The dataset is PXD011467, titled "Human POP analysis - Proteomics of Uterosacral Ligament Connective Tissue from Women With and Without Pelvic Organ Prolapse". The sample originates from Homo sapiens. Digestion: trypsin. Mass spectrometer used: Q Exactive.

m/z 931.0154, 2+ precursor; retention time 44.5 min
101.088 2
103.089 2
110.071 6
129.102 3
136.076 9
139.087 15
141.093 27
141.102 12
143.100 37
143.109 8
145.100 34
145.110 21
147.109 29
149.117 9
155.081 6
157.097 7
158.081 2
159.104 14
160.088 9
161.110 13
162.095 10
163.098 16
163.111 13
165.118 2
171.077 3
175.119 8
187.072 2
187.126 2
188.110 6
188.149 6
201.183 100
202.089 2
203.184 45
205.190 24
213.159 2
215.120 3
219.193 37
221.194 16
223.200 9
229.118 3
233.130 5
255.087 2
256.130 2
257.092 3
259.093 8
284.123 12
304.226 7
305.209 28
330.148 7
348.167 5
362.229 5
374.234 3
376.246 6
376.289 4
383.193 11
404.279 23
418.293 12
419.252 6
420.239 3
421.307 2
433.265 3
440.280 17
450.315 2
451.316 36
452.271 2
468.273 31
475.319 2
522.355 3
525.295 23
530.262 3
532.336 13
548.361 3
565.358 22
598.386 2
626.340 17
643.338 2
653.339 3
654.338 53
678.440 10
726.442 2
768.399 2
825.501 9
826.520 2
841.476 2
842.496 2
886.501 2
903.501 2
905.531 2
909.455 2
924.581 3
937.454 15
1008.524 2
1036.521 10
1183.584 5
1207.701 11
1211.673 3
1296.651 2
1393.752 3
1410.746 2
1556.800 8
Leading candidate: (+304.21)-YGEPGEVFINK(+304.21), very high
Precursor mass error: -4.3 ppm | Intensity explained: 32% | Bonds covered: 8 of 10 | Protein match: Splicing factor, proline- and glutamine-rich (SFPQ, P23246) | Location: 320-330 | Organism: Homo sapiens | Observed mass: 1860.016 Da | Stretches of unproven order: P4-E6
What each peak is: 654.338 b3, 451.316 y1, 468.273 b1, 305.209 intact tag, 525.295 b2, 565.358 y2, 626.340 a3, 440.280 a1, 937.454 b6, 284.123 internal GEP, 1207.701 y8, 383.193 internal PGEV, 678.440 y3, 1036.521 b7, 136.076 immonium Y, 825.501 y4, 1183.584 b8, 1393.752 y10, 530.262 internal PGEVF, 924.581 y5, 1296.651 b9, 643.338 internal PGEVFI, 1008.524 a7, 909.455 a6